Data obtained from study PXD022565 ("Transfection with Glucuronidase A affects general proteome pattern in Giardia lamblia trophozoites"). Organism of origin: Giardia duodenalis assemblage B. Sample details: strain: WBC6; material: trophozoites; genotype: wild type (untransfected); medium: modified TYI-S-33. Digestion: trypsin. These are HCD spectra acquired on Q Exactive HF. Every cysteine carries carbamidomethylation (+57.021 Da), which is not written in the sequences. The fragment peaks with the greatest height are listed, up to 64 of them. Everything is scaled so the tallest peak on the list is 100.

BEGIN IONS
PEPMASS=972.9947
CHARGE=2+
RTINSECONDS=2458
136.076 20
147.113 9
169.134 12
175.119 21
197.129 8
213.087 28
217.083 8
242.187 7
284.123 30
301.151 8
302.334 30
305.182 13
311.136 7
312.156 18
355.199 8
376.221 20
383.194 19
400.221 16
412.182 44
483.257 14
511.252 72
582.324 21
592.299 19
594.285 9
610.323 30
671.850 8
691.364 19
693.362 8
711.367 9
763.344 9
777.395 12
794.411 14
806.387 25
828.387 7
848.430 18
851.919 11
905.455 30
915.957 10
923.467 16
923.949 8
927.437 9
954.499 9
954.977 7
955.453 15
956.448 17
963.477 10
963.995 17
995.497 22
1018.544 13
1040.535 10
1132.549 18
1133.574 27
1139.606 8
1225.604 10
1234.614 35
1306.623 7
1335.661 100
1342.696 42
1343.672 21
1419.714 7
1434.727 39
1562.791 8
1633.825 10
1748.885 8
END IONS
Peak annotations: y1 +K = 147.11, y3 +SA = 305.18, y4 +A = 376.22, y6 +TD = 592.30, y7 +V = 691.36, y8 +D = 806.39, y9 +V = 905.46, y10 +I = 1018.54, y11 +D = 1133.57, y12 +T = 1234.61, y13 +T = 1335.66, y14 +V = 1434.73, y15 +Q = 1562.79, y16 +A = 1633.83, y17 +D = 1748.89, y18 2+ +P = 923.47, b2 +VP = 197.13, b3 +D = 312.16, b4 +A = 383.19, b5 +Q = 511.25, b6 +V = 610.32, b7 +T = 711.37, b9 +TD = 927.44, b10 +I = 1040.54, b11 +V = 1139.61, b7-H2O = 693.36, b8-H2O = 794.41, a2 = 169.13, a4 = 355.20, a5 = 483.26, a6 = 582.32, precursor-H2O 2+ = 964.00, internal PD = 213.09, internal TD = 217.08, internal PDA = 284.12, internal AQVT = 400.22, internal PDAQ = 412.18
Assignment: VPDAQVTTDIVDVTDASAK, 99%
Formula: C82H137N21O33 | Mass error: +3.1 ppm | Share of listed intensity explained: 68% | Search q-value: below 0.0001 | Precursor neutral mass: 1943.975 Da | Stretches of unproven order: T14-D15, S17-A18